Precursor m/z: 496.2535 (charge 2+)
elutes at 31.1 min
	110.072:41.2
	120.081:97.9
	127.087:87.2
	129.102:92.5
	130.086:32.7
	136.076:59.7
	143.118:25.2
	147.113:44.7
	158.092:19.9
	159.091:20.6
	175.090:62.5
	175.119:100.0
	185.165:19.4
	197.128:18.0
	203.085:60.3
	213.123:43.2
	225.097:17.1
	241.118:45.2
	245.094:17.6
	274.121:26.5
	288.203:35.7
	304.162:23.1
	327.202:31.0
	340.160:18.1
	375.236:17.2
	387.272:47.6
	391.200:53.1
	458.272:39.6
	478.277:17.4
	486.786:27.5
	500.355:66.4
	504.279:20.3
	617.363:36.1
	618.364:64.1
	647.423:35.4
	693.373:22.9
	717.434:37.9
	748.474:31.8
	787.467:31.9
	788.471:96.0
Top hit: (+26)-VDFNVPM(ox)K, 30%
Neutral mass: 990.492 Da
Peak labels: 147.113 -> y1; 391.200 -> y3; 241.118 -> b2; 129.102 -> y1-H2O; 130.086 -> y1-NH3; 327.202 -> y3-CH4SO; 213.123 -> a2; 120.081 -> imm F

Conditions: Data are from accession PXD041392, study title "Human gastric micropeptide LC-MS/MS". Organism(s): Homo sapiens. Enzyme: trypsin. Note that the data were acquired on Orbitrap Fusion Lumos with HCD fragmentation.